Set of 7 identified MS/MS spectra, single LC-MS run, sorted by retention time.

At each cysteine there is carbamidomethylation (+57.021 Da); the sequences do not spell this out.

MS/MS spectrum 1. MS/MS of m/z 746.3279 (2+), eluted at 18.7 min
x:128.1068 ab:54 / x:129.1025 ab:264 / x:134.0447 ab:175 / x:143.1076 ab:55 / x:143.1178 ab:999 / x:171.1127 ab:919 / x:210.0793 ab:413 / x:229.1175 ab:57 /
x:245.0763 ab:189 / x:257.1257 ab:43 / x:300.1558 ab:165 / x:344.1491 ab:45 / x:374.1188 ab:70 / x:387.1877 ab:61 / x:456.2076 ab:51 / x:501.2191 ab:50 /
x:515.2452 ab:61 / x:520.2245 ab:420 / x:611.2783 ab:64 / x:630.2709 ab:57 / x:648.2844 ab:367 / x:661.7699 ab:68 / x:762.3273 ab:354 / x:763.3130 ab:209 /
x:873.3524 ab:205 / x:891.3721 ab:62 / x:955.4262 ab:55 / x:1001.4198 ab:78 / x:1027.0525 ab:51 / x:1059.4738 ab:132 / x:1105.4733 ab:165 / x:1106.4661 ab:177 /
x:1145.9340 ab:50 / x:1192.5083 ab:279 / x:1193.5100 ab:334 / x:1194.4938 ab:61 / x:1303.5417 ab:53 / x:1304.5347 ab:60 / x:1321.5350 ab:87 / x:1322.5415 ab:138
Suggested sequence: AVESSQQNGAKEED
Confidence: fairly high
Elemental formula: C58H94N18O28 | From protein: CapZ-interacting protein (RCSD1, Q6JBY9) | Protein positions: 189-202
Peak identities:
x:128.1068 ab:54 assignment:none / x:129.1025 ab:264 assignment:none / x:134.0447 ab:175 assignment:y(1) / x:143.1076 ab:55 assignment:none / x:143.1178 ab:999 assignment:a(2) / x:171.1127 ab:919 assignment:b(2) / x:210.0793 ab:413 assignment:none / x:229.1175 ab:57 assignment:int(VE) /
x:245.0763 ab:189 assignment:y(2)-H2O / x:257.1257 ab:43 assignment:int(QQ) / x:300.1558 ab:165 assignment:b(3) / x:344.1491 ab:45 assignment:none / x:374.1188 ab:70 assignment:y(3)-H2O / x:387.1877 ab:61 assignment:b(4) / x:456.2076 ab:51 assignment:b(5)-H2O / x:501.2191 ab:50 assignment:none /
x:515.2452 ab:61 assignment:none / x:520.2245 ab:420 assignment:y(4) / x:611.2783 ab:64 assignment:none / x:630.2709 ab:57 assignment:y(6)-H2O / x:648.2844 ab:367 assignment:y(6) / x:661.7699 ab:68 assignment:none / x:762.3273 ab:354 assignment:y(7) / x:763.3130 ab:209 assignment:none /
x:873.3524 ab:205 assignment:y(8)-NH3 / x:891.3721 ab:62 assignment:none / x:955.4262 ab:55 assignment:none / x:1001.4198 ab:78 assignment:y(9)-NH3 / x:1027.0525 ab:51 assignment:none / x:1059.4738 ab:132 assignment:none / x:1105.4733 ab:165 assignment:y(10) / x:1106.4661 ab:177 assignment:none /
x:1145.9340 ab:50 assignment:none / x:1192.5083 ab:279 assignment:y(11) / x:1193.5100 ab:334 assignment:y(11) M+1 / x:1194.4938 ab:61 assignment:none / x:1303.5417 ab:53 assignment:y(12)-H2O / x:1304.5347 ab:60 assignment:y(12)-NH3 / x:1321.5350 ab:87 assignment:none / x:1322.5415 ab:138 assignment:none

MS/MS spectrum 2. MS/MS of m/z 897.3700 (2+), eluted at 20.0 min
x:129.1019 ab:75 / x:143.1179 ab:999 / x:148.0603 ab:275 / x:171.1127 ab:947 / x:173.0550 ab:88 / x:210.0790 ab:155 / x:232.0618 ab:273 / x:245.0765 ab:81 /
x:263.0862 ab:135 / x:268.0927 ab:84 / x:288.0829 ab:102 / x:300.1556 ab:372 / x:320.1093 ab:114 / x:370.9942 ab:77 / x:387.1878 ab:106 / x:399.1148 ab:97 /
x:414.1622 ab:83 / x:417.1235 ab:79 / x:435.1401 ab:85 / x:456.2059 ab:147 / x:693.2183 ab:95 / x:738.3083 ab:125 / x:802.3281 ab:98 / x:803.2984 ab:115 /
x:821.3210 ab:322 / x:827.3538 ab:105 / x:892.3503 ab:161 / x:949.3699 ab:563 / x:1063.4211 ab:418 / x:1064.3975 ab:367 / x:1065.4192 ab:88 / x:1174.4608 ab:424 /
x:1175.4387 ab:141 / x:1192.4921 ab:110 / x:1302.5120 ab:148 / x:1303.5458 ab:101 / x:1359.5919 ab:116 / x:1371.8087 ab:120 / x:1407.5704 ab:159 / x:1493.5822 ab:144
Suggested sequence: AVESSQQN[Deamidated]GAKEEDGDE
Confidence: fairly high
Elemental formula: C69H108N20O36 | From protein: CapZ-interacting protein (RCSD1, Q6JBY9) | Protein positions: 189-205
Peak identities:
x:129.1019 ab:75 assignment:none / x:143.1179 ab:999 assignment:a(2) / x:148.0603 ab:275 assignment:y(1) / x:171.1127 ab:947 assignment:b(2) / x:173.0550 ab:88 assignment:int(N[Deamidated]G) / x:210.0790 ab:155 assignment:none / x:232.0618 ab:273 assignment:none / x:245.0765 ab:81 assignment:y(2)-H2O /
x:263.0862 ab:135 assignment:y(2) / x:268.0927 ab:84 assignment:none / x:288.0829 ab:102 assignment:int(DGD) / x:300.1556 ab:372 assignment:b(3) / x:320.1093 ab:114 assignment:y(3) / x:370.9942 ab:77 assignment:none / x:387.1878 ab:106 assignment:b(4) / x:399.1148 ab:97 assignment:none /
x:414.1622 ab:83 assignment:none / x:417.1235 ab:79 assignment:y(4)-H2O / x:435.1401 ab:85 assignment:y(4) / x:456.2059 ab:147 assignment:b(5)-H2O / x:693.2183 ab:95 assignment:y(6) / x:738.3083 ab:125 assignment:none / x:802.3281 ab:98 assignment:none / x:803.2984 ab:115 assignment:y(7)-H2O /
x:821.3210 ab:322 assignment:y(7) / x:827.3538 ab:105 assignment:b(8)-H2O / x:892.3503 ab:161 assignment:y(8) / x:949.3699 ab:563 assignment:y(9) / x:1063.4211 ab:418 assignment:none / x:1064.3975 ab:367 assignment:y(10) / x:1065.4192 ab:88 assignment:none / x:1174.4608 ab:424 assignment:y(11)-H2O /
x:1175.4387 ab:141 assignment:y(11)-NH3 / x:1192.4921 ab:110 assignment:none / x:1302.5120 ab:148 assignment:y(12)-H2O / x:1303.5458 ab:101 assignment:none / x:1359.5919 ab:116 assignment:b(13) / x:1371.8087 ab:120 assignment:none / x:1407.5704 ab:159 assignment:y(13) / x:1493.5822 ab:144 assignment:none

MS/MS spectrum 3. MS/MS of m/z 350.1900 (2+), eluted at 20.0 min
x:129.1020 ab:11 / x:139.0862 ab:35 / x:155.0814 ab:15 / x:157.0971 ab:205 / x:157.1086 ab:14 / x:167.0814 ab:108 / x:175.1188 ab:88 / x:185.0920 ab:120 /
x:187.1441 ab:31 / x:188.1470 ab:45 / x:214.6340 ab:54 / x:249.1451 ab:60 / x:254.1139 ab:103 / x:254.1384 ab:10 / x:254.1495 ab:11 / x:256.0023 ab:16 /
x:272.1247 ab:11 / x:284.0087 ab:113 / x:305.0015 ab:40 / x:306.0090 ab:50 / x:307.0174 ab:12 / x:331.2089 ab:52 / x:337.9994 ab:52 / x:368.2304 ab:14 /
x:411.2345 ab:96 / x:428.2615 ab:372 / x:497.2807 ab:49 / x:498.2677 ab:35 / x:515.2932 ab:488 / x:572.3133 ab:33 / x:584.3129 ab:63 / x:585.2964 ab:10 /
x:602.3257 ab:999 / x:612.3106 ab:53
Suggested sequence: PSSPGVR
Confidence: fairly high
Elemental formula: C29H50N10O10 | From protein: CapZ-interacting protein (RCSD1, Q6JBY9) | Protein positions: 125-131
Peak identities:
x:129.1020 ab:11 assignment:none / x:139.0862 ab:35 assignment:none / x:155.0814 ab:15 assignment:int(PG) / x:157.0971 ab:205 assignment:a(2) / x:157.1086 ab:14 assignment:y(1)-H2O / x:167.0814 ab:108 assignment:b(2)-H2O / x:175.1188 ab:88 assignment:y(1) / x:185.0920 ab:120 assignment:b(2) /
x:187.1441 ab:31 assignment:none / x:188.1470 ab:45 assignment:none / x:214.6340 ab:54 assignment:y(4) 2+ / x:249.1451 ab:60 assignment:y(5)-H2O 2+ / x:254.1139 ab:103 assignment:b(3)-H2O / x:254.1384 ab:10 assignment:none / x:254.1495 ab:11 assignment:int(PGV) / x:256.0023 ab:16 assignment:none /
x:272.1247 ab:11 assignment:b(3) / x:284.0087 ab:113 assignment:none / x:305.0015 ab:40 assignment:none / x:306.0090 ab:50 assignment:none / x:307.0174 ab:12 assignment:none / x:331.2089 ab:52 assignment:y(3) / x:337.9994 ab:52 assignment:none / x:368.2304 ab:14 assignment:none /
x:411.2345 ab:96 assignment:y(4)-NH3 / x:428.2615 ab:372 assignment:y(4) / x:497.2807 ab:49 assignment:y(5)-H2O / x:498.2677 ab:35 assignment:y(5)-NH3 / x:515.2932 ab:488 assignment:y(5) / x:572.3133 ab:33 assignment:none / x:584.3129 ab:63 assignment:y(6)-H2O / x:585.2964 ab:10 assignment:y(6)-NH3 /
x:602.3257 ab:999 assignment:y(6) / x:612.3106 ab:53 assignment:none

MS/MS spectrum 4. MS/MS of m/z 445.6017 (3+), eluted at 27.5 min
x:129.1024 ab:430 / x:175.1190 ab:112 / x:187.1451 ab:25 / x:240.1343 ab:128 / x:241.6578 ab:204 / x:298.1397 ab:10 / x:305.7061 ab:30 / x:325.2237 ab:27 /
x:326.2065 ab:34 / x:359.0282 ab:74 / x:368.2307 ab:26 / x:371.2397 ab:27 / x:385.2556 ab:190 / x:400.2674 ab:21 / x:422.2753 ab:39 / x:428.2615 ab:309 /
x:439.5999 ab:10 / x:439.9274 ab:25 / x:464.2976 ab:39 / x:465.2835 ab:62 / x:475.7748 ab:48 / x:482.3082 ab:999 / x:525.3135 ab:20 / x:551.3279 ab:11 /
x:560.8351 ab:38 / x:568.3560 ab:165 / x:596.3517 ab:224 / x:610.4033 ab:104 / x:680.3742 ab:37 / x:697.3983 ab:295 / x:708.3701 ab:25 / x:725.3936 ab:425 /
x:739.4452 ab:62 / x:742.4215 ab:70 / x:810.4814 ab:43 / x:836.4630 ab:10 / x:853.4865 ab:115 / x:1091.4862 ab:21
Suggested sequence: RTLGPAEKPPLR
Confidence: high
Elemental formula: C59H103N19O16 | From protein: CapZ-interacting protein (RCSD1, Q6JBY9) | Protein positions: 229-240
Peak identities:
x:129.1024 ab:430 assignment:none / x:175.1190 ab:112 assignment:y(1) / x:187.1451 ab:25 assignment:none / x:240.1343 ab:128 assignment:none / x:241.6578 ab:204 assignment:y(4) 2+ / x:298.1397 ab:10 assignment:int(PAE) / x:305.7061 ab:30 assignment:y(5) 2+ / x:325.2237 ab:27 assignment:none /
x:326.2065 ab:34 assignment:none / x:359.0282 ab:74 assignment:none / x:368.2307 ab:26 assignment:y(3)-NH3 / x:371.2397 ab:27 assignment:b(3) / x:385.2556 ab:190 assignment:y(3) / x:400.2674 ab:21 assignment:a(4) / x:422.2753 ab:39 assignment:none / x:428.2615 ab:309 assignment:b(4) /
x:439.5999 ab:10 assignment:precursor-H2O 3+ / x:439.9274 ab:25 assignment:precursor-NH3 3+ / x:464.2976 ab:39 assignment:y(4)-H2O / x:465.2835 ab:62 assignment:y(4)-NH3 / x:475.7748 ab:48 assignment:b(9) 2+ / x:482.3082 ab:999 assignment:y(4) / x:525.3135 ab:20 assignment:b(5) / x:551.3279 ab:11 assignment:none /
x:560.8351 ab:38 assignment:none / x:568.3560 ab:165 assignment:a(6) / x:596.3517 ab:224 assignment:b(6) / x:610.4033 ab:104 assignment:y(5) / x:680.3742 ab:37 assignment:none / x:697.3983 ab:295 assignment:a(7) / x:708.3701 ab:25 assignment:b(7)-NH3 / x:725.3936 ab:425 assignment:b(7) /
x:739.4452 ab:62 assignment:y(6) / x:742.4215 ab:70 assignment:none / x:810.4814 ab:43 assignment:y(7) / x:836.4630 ab:10 assignment:b(8)-NH3 / x:853.4865 ab:115 assignment:b(8) / x:1091.4862 ab:21 assignment:none

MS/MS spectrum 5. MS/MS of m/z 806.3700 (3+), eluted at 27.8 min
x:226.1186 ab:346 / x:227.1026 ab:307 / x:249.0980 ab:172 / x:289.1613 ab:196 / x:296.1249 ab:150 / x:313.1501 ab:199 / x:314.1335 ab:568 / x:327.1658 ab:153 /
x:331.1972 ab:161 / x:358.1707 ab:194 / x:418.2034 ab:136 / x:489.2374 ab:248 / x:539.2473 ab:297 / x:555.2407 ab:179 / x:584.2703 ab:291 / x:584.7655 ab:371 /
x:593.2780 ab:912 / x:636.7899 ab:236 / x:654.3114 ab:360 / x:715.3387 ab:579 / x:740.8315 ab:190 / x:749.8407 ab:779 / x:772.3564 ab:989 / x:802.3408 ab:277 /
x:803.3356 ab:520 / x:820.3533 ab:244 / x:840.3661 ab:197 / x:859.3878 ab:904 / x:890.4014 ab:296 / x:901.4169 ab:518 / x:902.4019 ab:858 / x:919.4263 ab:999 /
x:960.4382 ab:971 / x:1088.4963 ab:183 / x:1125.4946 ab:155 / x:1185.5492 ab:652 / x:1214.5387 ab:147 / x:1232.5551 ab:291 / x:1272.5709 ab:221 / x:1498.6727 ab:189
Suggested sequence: QHPAQEEVPESPQTSGPEAENR
Confidence: high
Elemental formula: C99H153N31O40 | From protein: CapZ-interacting protein (RCSD1, Q6JBY9) | Protein positions: 274-295
Peak identities:
x:226.1186 ab:346 assignment:int(PQ) / x:227.1026 ab:307 assignment:int(PE) / x:249.0980 ab:172 assignment:b(2)-NH3 / x:289.1613 ab:196 assignment:y(2) / x:296.1249 ab:150 assignment:int(PES-H2O) / x:313.1501 ab:199 assignment:int(SPQ) / x:314.1335 ab:568 assignment:int(PES) / x:327.1658 ab:153 assignment:int(PQT) /
x:331.1972 ab:161 assignment:none / x:358.1707 ab:194 assignment:y(6) 2+ / x:418.2034 ab:136 assignment:y(3) / x:489.2374 ab:248 assignment:y(4) / x:539.2473 ab:297 assignment:int(PESPQ) / x:555.2407 ab:179 assignment:int(PAQEE) / x:584.2703 ab:291 assignment:y(11)-H2O 2+ / x:584.7655 ab:371 assignment:y(11)-NH3 2+ /
x:593.2780 ab:912 assignment:y(11) 2+ / x:636.7899 ab:236 assignment:y(12) 2+ / x:654.3114 ab:360 assignment:int(PAQEEV) / x:715.3387 ab:579 assignment:y(6) / x:740.8315 ab:190 assignment:y(14)-H2O 2+ / x:749.8407 ab:779 assignment:y(14) 2+ / x:772.3564 ab:989 assignment:y(7) / x:802.3408 ab:277 assignment:b(7)-H2O /
x:803.3356 ab:520 assignment:b(7)-NH3 / x:820.3533 ab:244 assignment:b(7) / x:840.3661 ab:197 assignment:none / x:859.3878 ab:904 assignment:y(8) / x:890.4014 ab:296 assignment:none / x:901.4169 ab:518 assignment:b(8)-H2O / x:902.4019 ab:858 assignment:b(8)-NH3 / x:919.4263 ab:999 assignment:b(8) /
x:960.4382 ab:971 assignment:y(9) / x:1088.4963 ab:183 assignment:y(10) / x:1125.4946 ab:155 assignment:none / x:1185.5492 ab:652 assignment:y(11) / x:1214.5387 ab:147 assignment:b(11)-H2O / x:1232.5551 ab:291 assignment:b(11) / x:1272.5709 ab:221 assignment:y(12) / x:1498.6727 ab:189 assignment:y(14)

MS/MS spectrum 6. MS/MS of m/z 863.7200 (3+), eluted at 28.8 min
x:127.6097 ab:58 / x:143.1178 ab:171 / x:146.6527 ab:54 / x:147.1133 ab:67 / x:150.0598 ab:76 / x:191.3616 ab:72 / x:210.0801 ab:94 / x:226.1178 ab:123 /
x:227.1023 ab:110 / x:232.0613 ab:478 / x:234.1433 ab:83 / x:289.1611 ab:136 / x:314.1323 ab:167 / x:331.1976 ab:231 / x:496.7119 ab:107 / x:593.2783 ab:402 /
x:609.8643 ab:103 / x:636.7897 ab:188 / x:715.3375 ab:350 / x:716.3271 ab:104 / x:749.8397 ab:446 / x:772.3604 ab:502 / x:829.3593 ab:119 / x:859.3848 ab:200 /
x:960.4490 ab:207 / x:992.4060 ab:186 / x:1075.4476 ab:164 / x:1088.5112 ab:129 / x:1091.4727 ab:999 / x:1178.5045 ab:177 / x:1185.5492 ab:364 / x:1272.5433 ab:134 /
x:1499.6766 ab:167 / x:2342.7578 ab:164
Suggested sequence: DGQHPAQEEVPESPQTSGPEAENR
Confidence: fairly high
Elemental formula: C105H161N33O44 | From protein: CapZ-interacting protein (RCSD1, Q6JBY9) | Protein positions: 272-295
Peak identities:
x:127.6097 ab:58 assignment:none / x:143.1178 ab:171 assignment:none / x:146.6527 ab:54 assignment:none / x:147.1133 ab:67 assignment:none / x:150.0598 ab:76 assignment:none / x:191.3616 ab:72 assignment:none / x:210.0801 ab:94 assignment:none / x:226.1178 ab:123 assignment:int(PQ) /
x:227.1023 ab:110 assignment:int(PE) / x:232.0613 ab:478 assignment:none / x:234.1433 ab:83 assignment:none / x:289.1611 ab:136 assignment:y(2) / x:314.1323 ab:167 assignment:int(PES) / x:331.1976 ab:231 assignment:none / x:496.7119 ab:107 assignment:b(9) 2+ / x:593.2783 ab:402 assignment:y(11) 2+ /
x:609.8643 ab:103 assignment:none / x:636.7897 ab:188 assignment:y(12) 2+ / x:715.3375 ab:350 assignment:y(6) / x:716.3271 ab:104 assignment:none / x:749.8397 ab:446 assignment:y(14) 2+ / x:772.3604 ab:502 assignment:y(7) / x:829.3593 ab:119 assignment:none / x:859.3848 ab:200 assignment:y(8) /
x:960.4490 ab:207 assignment:y(9) / x:992.4060 ab:186 assignment:b(9) / x:1075.4476 ab:164 assignment:none / x:1088.5112 ab:129 assignment:y(10) / x:1091.4727 ab:999 assignment:b(10) / x:1178.5045 ab:177 assignment:none / x:1185.5492 ab:364 assignment:y(11) / x:1272.5433 ab:134 assignment:none /
x:1499.6766 ab:167 assignment:none / x:2342.7578 ab:164 assignment:none

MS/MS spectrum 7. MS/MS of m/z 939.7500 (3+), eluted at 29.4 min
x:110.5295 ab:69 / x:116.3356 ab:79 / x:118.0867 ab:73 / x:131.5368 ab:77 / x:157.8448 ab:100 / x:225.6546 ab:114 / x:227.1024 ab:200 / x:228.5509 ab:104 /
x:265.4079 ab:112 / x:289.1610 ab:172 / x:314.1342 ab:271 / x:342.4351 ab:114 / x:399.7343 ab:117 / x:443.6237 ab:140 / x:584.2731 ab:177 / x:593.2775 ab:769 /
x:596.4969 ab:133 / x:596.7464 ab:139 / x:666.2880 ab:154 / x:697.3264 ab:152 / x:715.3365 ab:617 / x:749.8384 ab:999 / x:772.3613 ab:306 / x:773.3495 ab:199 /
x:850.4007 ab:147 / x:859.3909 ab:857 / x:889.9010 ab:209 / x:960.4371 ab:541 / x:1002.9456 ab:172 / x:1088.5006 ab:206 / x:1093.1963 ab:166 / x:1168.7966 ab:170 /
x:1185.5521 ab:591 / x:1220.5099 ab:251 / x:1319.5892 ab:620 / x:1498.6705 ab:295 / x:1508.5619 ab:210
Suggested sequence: EVDGQHPAQEEVPESPQTSGPEAENR
Confidence: fairly high
Elemental formula: C115H177N35O48 | From protein: CapZ-interacting protein (RCSD1, Q6JBY9) | Protein positions: 270-295
Peak identities:
x:110.5295 ab:69 assignment:none / x:116.3356 ab:79 assignment:none / x:118.0867 ab:73 assignment:none / x:131.5368 ab:77 assignment:none / x:157.8448 ab:100 assignment:none / x:225.6546 ab:114 assignment:none / x:227.1024 ab:200 assignment:int(PE) / x:228.5509 ab:104 assignment:none /
x:265.4079 ab:112 assignment:none / x:289.1610 ab:172 assignment:y(2) / x:314.1342 ab:271 assignment:int(PES) / x:342.4351 ab:114 assignment:none / x:399.7343 ab:117 assignment:none / x:443.6237 ab:140 assignment:none / x:584.2731 ab:177 assignment:y(11)-H2O 2+ / x:593.2775 ab:769 assignment:y(11) 2+ /
x:596.4969 ab:133 assignment:none / x:596.7464 ab:139 assignment:none / x:666.2880 ab:154 assignment:b(6) / x:697.3264 ab:152 assignment:y(6)-H2O / x:715.3365 ab:617 assignment:y(6) / x:749.8384 ab:999 assignment:y(14) 2+ / x:772.3613 ab:306 assignment:y(7) / x:773.3495 ab:199 assignment:b(14) 2+ /
x:850.4007 ab:147 assignment:none / x:859.3909 ab:857 assignment:y(8) / x:889.9010 ab:209 assignment:none / x:960.4371 ab:541 assignment:y(9) / x:1002.9456 ab:172 assignment:none / x:1088.5006 ab:206 assignment:y(10) / x:1093.1963 ab:166 assignment:none / x:1168.7966 ab:170 assignment:none /
x:1185.5521 ab:591 assignment:y(11) / x:1220.5099 ab:251 assignment:b(11) / x:1319.5892 ab:620 assignment:b(12) / x:1498.6705 ab:295 assignment:y(14) / x:1508.5619 ab:210 assignment:none

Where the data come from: Origin (species): Homo sapiens. Ion dissociation was performed by HCD.